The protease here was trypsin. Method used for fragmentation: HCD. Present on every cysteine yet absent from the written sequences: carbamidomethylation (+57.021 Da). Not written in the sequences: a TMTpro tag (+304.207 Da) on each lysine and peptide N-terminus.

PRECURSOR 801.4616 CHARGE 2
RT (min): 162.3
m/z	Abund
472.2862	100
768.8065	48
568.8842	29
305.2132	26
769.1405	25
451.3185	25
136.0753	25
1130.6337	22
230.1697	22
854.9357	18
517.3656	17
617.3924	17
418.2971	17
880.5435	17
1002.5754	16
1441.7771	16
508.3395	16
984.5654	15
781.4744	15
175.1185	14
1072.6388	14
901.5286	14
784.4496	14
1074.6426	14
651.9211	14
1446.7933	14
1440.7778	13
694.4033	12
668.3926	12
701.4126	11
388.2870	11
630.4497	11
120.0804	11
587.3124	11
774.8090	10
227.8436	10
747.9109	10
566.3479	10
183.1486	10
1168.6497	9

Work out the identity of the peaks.
y_1: 175.1185
intact tag: 305.2132
b_1: 418.2971
y_4: 472.2862
b_2: 517.3656
y_5: 587.3124
b_3: 630.4497
b_8: 1130.6337

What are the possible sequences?
LVIVNGDDPLSR (99%)
Probable second peptide in the scan: VTYLVHNFEEGGGVAM(+15.99)GM(+15.99)YNQDK, charge 4, m/z 800.65; its peaks: y_1 451.3185, y_2 566.3479, b_3 668.3926, y_3 694.4033, b_4 781.4744, b_5 880.5435